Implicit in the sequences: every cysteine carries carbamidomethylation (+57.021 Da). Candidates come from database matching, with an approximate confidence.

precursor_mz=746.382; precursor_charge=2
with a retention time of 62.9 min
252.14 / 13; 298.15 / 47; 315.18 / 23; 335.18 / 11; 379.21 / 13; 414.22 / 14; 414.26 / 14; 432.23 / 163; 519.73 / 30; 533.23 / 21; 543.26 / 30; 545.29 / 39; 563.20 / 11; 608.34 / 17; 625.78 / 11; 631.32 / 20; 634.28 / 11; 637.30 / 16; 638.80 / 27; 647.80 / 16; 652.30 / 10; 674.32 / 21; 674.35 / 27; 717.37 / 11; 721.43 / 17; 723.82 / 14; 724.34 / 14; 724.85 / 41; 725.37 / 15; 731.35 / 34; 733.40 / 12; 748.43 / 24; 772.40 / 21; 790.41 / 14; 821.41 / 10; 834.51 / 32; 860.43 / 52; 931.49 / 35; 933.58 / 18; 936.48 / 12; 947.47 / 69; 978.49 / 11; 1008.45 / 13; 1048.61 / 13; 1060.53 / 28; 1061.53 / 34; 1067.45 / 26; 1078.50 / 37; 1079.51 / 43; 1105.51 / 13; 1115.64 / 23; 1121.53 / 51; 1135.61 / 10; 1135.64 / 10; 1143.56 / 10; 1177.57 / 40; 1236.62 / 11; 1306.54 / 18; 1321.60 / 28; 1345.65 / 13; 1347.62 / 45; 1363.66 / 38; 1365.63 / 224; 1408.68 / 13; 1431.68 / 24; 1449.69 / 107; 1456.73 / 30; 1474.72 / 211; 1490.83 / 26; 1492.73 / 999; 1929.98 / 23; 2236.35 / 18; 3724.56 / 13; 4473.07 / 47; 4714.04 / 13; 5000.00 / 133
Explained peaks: 335.18 [y3 +GMK], 432.23 [y4 +P], 674.35 [y6 +IE], 860.43 [y7 +W], 947.47 [y8 +S], 1078.50 [y9 +M], 1177.57 [y10 +V], 1363.66 [y11 +W], 315.18 [b2 +KW], 414.26 [b3 +V], 545.29 [b4 +M], 931.49 [b7 +SWI], 1060.53 [b8 +E], 1345.65 [b11 +PGM], 414.22 [y4-H2O], 543.26 [y5-H2O], 298.15 [b2-NH3], 1061.53 [b8 iso1], 1079.51 [y9 iso1]
Candidate peptides:
1. KWVMSWIEPGMK	99%
PTMs: none | Calculated mass: 1490.7414 Da | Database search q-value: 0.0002 | Neutral mass: 1490.749 Da

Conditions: This sample is of Adineta vaga origin. Conditions of this sample: material: whole animal soluble protein extract. Protein cleavage by trypsin. The data come from timsTOF Pro.